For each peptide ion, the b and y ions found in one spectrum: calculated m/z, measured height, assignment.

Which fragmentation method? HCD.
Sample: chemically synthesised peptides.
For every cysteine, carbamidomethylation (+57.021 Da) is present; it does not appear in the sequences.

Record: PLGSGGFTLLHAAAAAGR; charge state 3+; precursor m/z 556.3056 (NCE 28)
Mz=175.119 I=4 id=y1
Mz=211.144 I=30 id=b2
Mz=268.166 I=6 id=b3
Mz=355.198 I=3 id=b4
Mz=362.696 I=12 id=y8 2+
Mz=374.215 I=5 id=y4
Mz=419.238 I=3 id=y9 2+
Mz=445.252 I=7 id=y5
Mz=516.289 I=17 id=y6
Mz=526.304 I=3 id=y11 2+
Mz=540.795 I=9 id=b11 2+
Mz=576.314 I=7 id=b12 2+
Mz=587.326 I=19 id=y7
Mz=599.838 I=3 id=y12 2+
Mz=628.349 I=3 id=y13 2+
Mz=656.860 I=14 id=y14 2+
Mz=700.376 I=15 id=y15 2+
Mz=724.385 I=15 id=y8
Mz=728.886 I=100 id=y16 2+
Mz=785.428 I=32 id=y17 2+
Mz=830.441 I=3 id=b9
Mz=837.469 I=5 id=y9

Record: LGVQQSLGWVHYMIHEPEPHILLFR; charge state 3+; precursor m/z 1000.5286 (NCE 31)
Mz=171.113 I=12 id=b2
Mz=175.119 I=17 id=y1
Mz=270.181 I=16 id=b3
Mz=398.240 I=18 id=b4
Mz=435.271 I=7 id=y3
Mz=448.279 I=9 id=y7 2+
Mz=526.298 I=13 id=b5
Mz=548.355 I=9 id=y4
Mz=561.327 I=10 id=y9 2+
Mz=694.378 I=14 id=y11 2+
Mz=726.414 I=6 id=b7
Mz=875.448 I=6 id=b15 2+
Mz=895.551 I=32 id=y7
Mz=897.972 I=8 id=y14 2+
Mz=966.501 I=15 id=y15 2+
Mz=969.515 I=7 id=b9
Mz=1016.035 I=8 id=y16 2+
Mz=1121.647 I=100 id=y9
Mz=1137.586 I=29 id=y18 2+
Mz=1194.128 I=14 id=y19 2+
Mz=1237.644 I=18 id=y20 2+
Mz=1250.689 I=18 id=y10
Mz=1301.673 I=9 id=y21 2+
Mz=1387.748 I=30 id=y11
Mz=1631.873 I=8 id=y13

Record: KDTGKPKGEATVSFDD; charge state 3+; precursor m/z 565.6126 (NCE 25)
Mz=134.045 I=36 id=y1
Mz=173.092 I=1 id=b3 2+
Mz=244.129 I=4 id=b2
Mz=249.072 I=91 id=y2
Mz=345.177 I=1 id=b3
Mz=396.140 I=17 id=y3
Mz=471.256 I=2 id=b9 2+
Mz=483.172 I=9 id=y4
Mz=506.775 I=3 id=b10 2+
Mz=530.293 I=8 id=b5
Mz=557.299 I=17 id=b11 2+
Mz=606.833 I=90 id=b12 2+
Mz=627.346 I=2 id=b6
Mz=650.349 I=100 id=b13 2+
Mz=723.883 I=88 id=b14 2+
Mz=726.354 I=2 id=y14 2+
Mz=781.396 I=63 id=b15 2+
Mz=783.868 I=4 id=y15 2+
Mz=1012.542 I=1 id=b10

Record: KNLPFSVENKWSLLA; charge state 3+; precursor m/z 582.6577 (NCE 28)
Mz=203.139 I=41 id=y2
Mz=243.145 I=4 id=b2
Mz=316.223 I=2 id=y3
Mz=344.195 I=3 id=b6 2+
Mz=356.229 I=25 id=b3
Mz=393.729 I=1 id=b7 2+
Mz=403.255 I=1 id=y4
Mz=453.282 I=5 id=b4
Mz=458.250 I=1 id=b8 2+
Mz=480.761 I=1 id=y8 2+
Mz=530.295 I=1 id=y9 2+
Mz=573.811 I=1 id=y10 2+
Mz=579.319 I=2 id=b10 2+
Mz=589.334 I=2 id=y5
Mz=600.350 I=15 id=b5
Mz=672.359 I=6 id=b11 2+
Mz=687.382 I=19 id=b6
Mz=695.872 I=1 id=y12 2+
Mz=715.875 I=39 id=b12 2+
Mz=717.429 I=3 id=y6
Mz=752.414 I=1 id=y13 2+
Mz=772.417 I=100 id=b13 2+
Mz=786.451 I=24 id=b7
Mz=828.959 I=11 id=b14 2+
Mz=831.472 I=8 id=y7
Mz=915.493 I=6 id=b8
Mz=960.515 I=8 id=y8
Mz=1029.536 I=3 id=b9
Mz=1059.583 I=1 id=y9
Mz=1157.631 I=1 id=b10

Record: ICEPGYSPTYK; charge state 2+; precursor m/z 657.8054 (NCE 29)
Mz=147.113 I=2 id=y1
Mz=274.122 I=36 id=b2
Mz=310.176 I=3 id=y2
Mz=403.165 I=14 id=b3
Mz=411.224 I=1 id=y3
Mz=456.727 I=15 id=y8 2+
Mz=508.277 I=22 id=y4
Mz=521.248 I=1 id=y9 2+
Mz=595.309 I=13 id=y5
Mz=601.263 I=2 id=y10 2+
Mz=720.302 I=1 id=b6
Mz=758.372 I=4 id=y6
Mz=807.334 I=1 id=b7
Mz=815.393 I=10 id=y7
Mz=912.446 I=100 id=y8
Mz=1041.489 I=23 id=y9
Mz=1201.519 I=5 id=y10

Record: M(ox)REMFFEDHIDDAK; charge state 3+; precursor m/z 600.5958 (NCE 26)
Mz=147.113 I=10 id=y1
Mz=218.150 I=63 id=y2
Mz=333.177 I=5 id=y3
Mz=349.677 I=6 id=y6 2+
Mz=407.190 I=7 id=y7 2+
Mz=448.204 I=2 id=y4
Mz=561.288 I=6 id=y5
Mz=620.250 I=15 id=b9 2+
Mz=676.792 I=5 id=b10 2+
Mz=698.347 I=3 id=y6
Mz=711.295 I=5 id=b5
Mz=734.305 I=9 id=b11 2+
Mz=791.819 I=100 id=b12 2+
Mz=813.374 I=3 id=y7
Mz=827.337 I=9 id=b13 2+
Mz=942.416 I=4 id=y8
Mz=987.406 I=5 id=b7
Mz=1102.433 I=9 id=b8

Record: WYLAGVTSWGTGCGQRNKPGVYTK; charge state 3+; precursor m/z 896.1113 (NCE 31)
Mz=147.113 I=11 id=y1
Mz=248.160 I=7 id=y2
Mz=350.150 I=100 id=b2
Mz=411.224 I=23 id=y3
Mz=463.234 I=32 id=b3
Mz=534.271 I=5 id=b4
Mz=591.293 I=7 id=b5
Mz=664.366 I=63 id=y6
Mz=690.361 I=6 id=b6
Mz=732.872 I=5 id=y13 2+
Mz=783.396 I=9 id=y14 2+
Mz=792.461 I=4 id=y7
Mz=811.907 I=24 id=y15 2+
Mz=878.441 I=13 id=b8
Mz=904.947 I=18 id=y16 2+
Mz=906.504 I=4 id=y8
Mz=948.463 I=40 id=y17 2+
Mz=998.987 I=70 id=y18 2+
Mz=1048.521 I=23 id=y19 2+
Mz=1077.031 I=67 id=y20 2+
Mz=1112.550 I=88 id=y21 2+
Mz=1121.542 I=4 id=b10
Mz=1169.092 I=76 id=y22 2+
Mz=1250.624 I=15 id=y23 2+
Mz=1464.738 I=7 id=y13
Mz=1565.785 I=5 id=y14
Mz=1622.807 I=7 id=y15

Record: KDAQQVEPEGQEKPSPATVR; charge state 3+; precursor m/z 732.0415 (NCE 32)
Mz=175.119 I=8 id=y1
Mz=244.129 I=4 id=b2
Mz=272.166 I=1 id=y5 2+
Mz=274.187 I=1 id=y2
Mz=315.166 I=4 id=b3
Mz=364.208 I=3 id=y7 2+
Mz=375.235 I=1 id=y3
Mz=428.256 I=7 id=y8 2+
Mz=443.225 I=2 id=b4
Mz=492.777 I=1 id=y9 2+
Mz=543.325 I=9 id=y5
Mz=571.283 I=4 id=b5
Mz=585.317 I=9 id=y11 2+
Mz=605.789 I=1 id=b11 2+
Mz=630.357 I=5 id=y6
Mz=649.839 I=1 id=y12 2+
Mz=670.352 I=11 id=b6
Mz=698.365 I=29 id=y13 2+
Mz=727.410 I=100 id=y7
Mz=762.886 I=9 id=y14 2+
Mz=782.884 I=1 id=b14 2+
Mz=799.394 I=23 id=b7
Mz=812.420 I=8 id=y15 2+
Mz=855.505 I=8 id=y8
Mz=876.450 I=3 id=y16 2+
Mz=940.479 I=2 id=y17 2+
Mz=975.998 I=3 id=y18 2+
Mz=984.547 I=5 id=y9
Mz=1025.490 I=7 id=b9
Mz=1033.511 I=4 id=y19 2+
Mz=1082.511 I=3 id=b10
Mz=1112.606 I=1 id=y10
Mz=1169.627 I=2 id=y11
Mz=1210.570 I=4 id=b11
Mz=1298.670 I=1 id=y12
Mz=1339.612 I=6 id=b12
Mz=1395.723 I=6 id=y13
Mz=1524.765 I=1 id=y14

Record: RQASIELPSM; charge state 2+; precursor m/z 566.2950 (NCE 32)
Mz=150.058 I=6 id=y1
Mz=237.090 I=15 id=y2
Mz=285.167 I=1 id=b2
Mz=334.143 I=68 id=y3
Mz=343.185 I=2 id=b6 2+
Mz=356.204 I=1 id=b3
Mz=399.727 I=1 id=b7 2+
Mz=443.236 I=2 id=b4
Mz=447.227 I=3 id=y4
Mz=448.253 I=1 id=b8 2+
Mz=556.320 I=7 id=b5
Mz=685.363 I=81 id=b6
Mz=798.447 I=100 id=b7
Mz=982.532 I=6 id=b9

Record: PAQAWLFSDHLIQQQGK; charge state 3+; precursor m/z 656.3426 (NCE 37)
Mz=147.113 I=52 id=y1
Mz=169.097 I=78 id=b2
Mz=204.134 I=45 id=y2
Mz=297.156 I=100 id=b3
Mz=332.193 I=15 id=y3
Mz=368.193 I=22 id=b4
Mz=460.251 I=16 id=y4
Mz=554.272 I=18 id=b5
Mz=588.310 I=29 id=y5
Mz=650.836 I=15 id=y11 2+
Mz=667.356 I=15 id=b6
Mz=701.394 I=40 id=y6
Mz=707.378 I=9 id=y12 2+
Mz=800.418 I=11 id=y13 2+
Mz=814.478 I=22 id=y7
Mz=951.537 I=13 id=y8
Mz=1066.564 I=11 id=y9
Mz=1153.596 I=18 id=y10
Mz=1300.664 I=25 id=y11

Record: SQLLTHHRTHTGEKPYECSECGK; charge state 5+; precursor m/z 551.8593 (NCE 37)
Mz=147.113 I=20 id=y1
Mz=204.134 I=46 id=y2
Mz=216.098 I=100 id=b2
Mz=329.182 I=15 id=b3
Mz=364.165 I=78 id=y3
Mz=370.639 I=6 id=y6 2+
Mz=493.208 I=21 id=y4
Mz=565.218 I=26 id=y9 2+
Mz=580.240 I=53 id=y5
Mz=646.953 I=7 id=y16 3+
Mz=692.639 I=33 id=y17 3+
Mz=738.325 I=16 id=y18 3+
Mz=740.270 I=63 id=y6
Mz=772.008 I=28 id=y19 3+
Mz=772.821 I=9 id=y13 2+
Mz=869.313 I=56 id=y7
Mz=1032.376 I=28 id=y8
Mz=1038.455 I=9 id=y17 2+
Mz=1129.429 I=56 id=y9

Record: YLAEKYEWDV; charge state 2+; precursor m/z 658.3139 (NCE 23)
Mz=118.086 I=8 id=y1
Mz=233.113 I=25 id=y2
Mz=277.155 I=57 id=b2
Mz=348.192 I=8 id=b3
Mz=419.193 I=8 id=y3
Mz=477.234 I=5 id=b4
Mz=520.240 I=1 id=y8 2+
Mz=542.261 I=2 id=b8 2+
Mz=576.782 I=2 id=y9 2+
Mz=599.774 I=29 id=b9 2+
Mz=605.329 I=3 id=b5
Mz=711.298 I=3 id=y5
Mz=768.393 I=4 id=b6
Mz=839.393 I=7 id=y6
Mz=897.435 I=17 id=b7
Mz=968.436 I=14 id=y7
Mz=1039.473 I=100 id=y8
Mz=1083.515 I=24 id=b8
Mz=1152.557 I=8 id=y9
Mz=1198.542 I=19 id=b9

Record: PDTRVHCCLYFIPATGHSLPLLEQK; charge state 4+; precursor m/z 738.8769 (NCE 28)
Mz=147.113 I=15 id=y1
Mz=213.087 I=7 id=b2
Mz=275.171 I=25 id=y2
Mz=314.135 I=2 id=b3
Mz=353.685 I=8 id=b6 2+
Mz=404.214 I=8 id=y3
Mz=433.701 I=18 id=b7 2+
Mz=470.236 I=3 id=b4
Mz=513.716 I=44 id=b8 2+
Mz=517.298 I=7 id=y4
Mz=532.809 I=17 id=y9 2+
Mz=561.319 I=8 id=y10 2+
Mz=569.304 I=4 id=b5
Mz=570.258 I=63 id=b9 2+
Mz=611.843 I=7 id=y11 2+
Mz=651.790 I=63 id=b10 2+
Mz=675.986 I=15 id=b17 3+
Mz=695.888 I=100 id=y13 2+
Mz=704.996 I=20 id=b18 3+
Mz=706.363 I=30 id=b6
Mz=725.324 I=71 id=b11 2+
Mz=727.435 I=56 id=y6
Mz=742.691 I=13 id=b19 3+
Mz=749.715 I=9 id=y19 3+
Mz=752.430 I=18 id=y14 2+
Mz=781.866 I=44 id=b12 2+
Mz=795.401 I=4 id=y20 3+
Mz=812.737 I=10 id=b21 3+
Mz=825.964 I=26 id=y15 2+
Mz=830.392 I=5 id=b13 2+
Mz=840.519 I=13 id=y7
Mz=850.431 I=4 id=b22 3+
Mz=893.445 I=5 id=b23 3+
Mz=907.496 I=29 id=y16 2+
Mz=914.140 I=3 id=y23 3+
Mz=927.551 I=23 id=y8
Mz=944.945 I=7 id=b16 2+
Mz=952.483 I=4 id=y24 3+
Mz=964.038 I=7 id=y17 2+
Mz=1113.533 I=5 id=b19 2+
Mz=1121.631 I=4 id=y10
Mz=1222.679 I=2 id=y11
Mz=1302.572 I=2 id=b10
Mz=1390.769 I=11 id=y13
Mz=1562.724 I=4 id=b12